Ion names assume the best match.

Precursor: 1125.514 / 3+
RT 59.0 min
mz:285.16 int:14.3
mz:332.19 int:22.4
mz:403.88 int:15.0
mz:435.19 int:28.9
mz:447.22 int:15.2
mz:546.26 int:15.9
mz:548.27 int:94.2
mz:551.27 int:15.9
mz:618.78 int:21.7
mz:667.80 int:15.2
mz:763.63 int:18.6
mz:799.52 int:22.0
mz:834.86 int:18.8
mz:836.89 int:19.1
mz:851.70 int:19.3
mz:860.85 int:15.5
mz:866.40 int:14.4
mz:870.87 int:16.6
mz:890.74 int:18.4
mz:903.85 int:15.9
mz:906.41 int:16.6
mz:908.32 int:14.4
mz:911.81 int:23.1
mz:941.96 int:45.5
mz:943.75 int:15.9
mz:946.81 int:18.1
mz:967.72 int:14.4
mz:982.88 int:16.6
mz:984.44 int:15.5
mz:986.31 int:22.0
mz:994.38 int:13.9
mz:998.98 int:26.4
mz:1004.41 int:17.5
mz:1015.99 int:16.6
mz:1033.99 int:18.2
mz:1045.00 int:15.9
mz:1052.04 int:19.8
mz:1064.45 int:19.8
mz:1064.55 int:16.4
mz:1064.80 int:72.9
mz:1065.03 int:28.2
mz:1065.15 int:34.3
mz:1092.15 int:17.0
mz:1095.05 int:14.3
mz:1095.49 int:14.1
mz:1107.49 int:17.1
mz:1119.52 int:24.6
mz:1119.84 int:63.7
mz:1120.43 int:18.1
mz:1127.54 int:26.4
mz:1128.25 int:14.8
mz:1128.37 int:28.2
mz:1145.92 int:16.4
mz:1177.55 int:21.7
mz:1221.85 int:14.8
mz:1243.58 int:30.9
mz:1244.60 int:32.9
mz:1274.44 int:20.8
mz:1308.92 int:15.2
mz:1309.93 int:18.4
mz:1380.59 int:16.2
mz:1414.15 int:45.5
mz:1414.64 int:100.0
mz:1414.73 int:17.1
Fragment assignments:
- 546.26: y5
- 836.89: y15^2+
- 941.96: y17^2+ +PL
- 998.98: y18^2+ +N
- 1243.58: y22^2+
- 1414.15: y25^2+ +PDE
- 332.19: b3 +AIF
- 447.22: b4 +D
- 548.27: b5 +T
- 1004.41: b9
- 1107.49: b19^2+
- 285.16: y2-H2O
- 1177.55: y21-NH3^2+
- 1119.52: prec-H2O^3+
- 1119.84: prec-NH3^3+
Assignment: AIFDTPDEDPNYNPLPEERPGGFAWGEGQR
Match confidence: 90%
Mods: none; Formula: C150H212N40O50; Share of listed intensity explained: 31%; Backbone bonds with an ion: 10 of 29; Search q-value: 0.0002; Protein match: Derlin-2 (DERL2, Q9GZP9); Residues: 207-236; Measured neutral mass: 3373.520 Da

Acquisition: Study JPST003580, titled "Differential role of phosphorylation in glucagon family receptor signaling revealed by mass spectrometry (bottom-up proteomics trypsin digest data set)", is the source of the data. organism=Homo sapiens. The proteins underwent trypsin digestion.